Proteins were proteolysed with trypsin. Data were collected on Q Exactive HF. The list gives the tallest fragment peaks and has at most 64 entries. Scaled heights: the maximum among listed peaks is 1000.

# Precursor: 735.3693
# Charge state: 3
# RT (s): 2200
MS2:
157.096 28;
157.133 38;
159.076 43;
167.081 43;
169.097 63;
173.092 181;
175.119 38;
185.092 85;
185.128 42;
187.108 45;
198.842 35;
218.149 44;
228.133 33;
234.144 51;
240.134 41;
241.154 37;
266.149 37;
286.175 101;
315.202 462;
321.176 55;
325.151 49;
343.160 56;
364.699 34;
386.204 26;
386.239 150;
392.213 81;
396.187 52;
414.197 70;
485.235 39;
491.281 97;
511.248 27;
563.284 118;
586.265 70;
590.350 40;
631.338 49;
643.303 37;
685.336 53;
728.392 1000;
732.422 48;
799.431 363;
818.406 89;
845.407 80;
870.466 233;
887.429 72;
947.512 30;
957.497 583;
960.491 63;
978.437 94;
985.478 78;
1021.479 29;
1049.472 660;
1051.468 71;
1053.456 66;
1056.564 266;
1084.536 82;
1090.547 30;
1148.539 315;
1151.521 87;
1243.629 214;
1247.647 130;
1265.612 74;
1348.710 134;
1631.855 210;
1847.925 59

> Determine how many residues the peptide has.
Peptide length = 23 residues.

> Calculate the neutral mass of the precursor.
2203.086 Da, from (m/z − 1.00728) × 3.

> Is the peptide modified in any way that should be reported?
Yes. On the peptide: oxidation on M5 and carbamidomethylation on C9.

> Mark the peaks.
218.149 (y2) | 315.202 (y3) | 386.239 (y4) | 631.338 (y7) | 728.392 (y8) | 364.699 (y8^2) | 799.431 (y9) | 870.466 (y10) | 957.497 (y11) | 1056.564 (y12) | 563.284 (b5) | 818.406 (b8) | 978.437 (b9) | 1049.472 (b10) | 1148.539 (b11) | 685.336 (y15-17^2) | 985.478 (b10-64) | 1084.536 (b11-64) | 1021.479 (a10) | 157.096 (int. PS-28) | 159.076 (int. SA) | 167.081 (int. PS-18) | 169.097 (int. AP) | 185.092 (int. PS) | 187.108 (int. VS) | 240.134 (int. AAP) | 286.175 (int. VVS) | 343.160 (int. APSS) | 414.197 (int. PSSAA) | 511.248 (int. PSSAAP) | 586.265 (int. PSAC(+57.02)AV)

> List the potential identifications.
{"KLSSM(+15.99)PSAC(+57.02)AVVSAAPSSAAPAK": "99%"}

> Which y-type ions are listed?
y2, y3, y4, y7, y8, y9, y10, y11 and y12.

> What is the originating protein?
Large ribosomal subunit protein P2 (G4VFI4), residues 61 to 83.

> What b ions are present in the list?
b5, b8, b9, b10 and b11.

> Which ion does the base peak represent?
That peak, m/z 728.392, is y8: the last 8 residues (PSSAAPAK), charge 1+.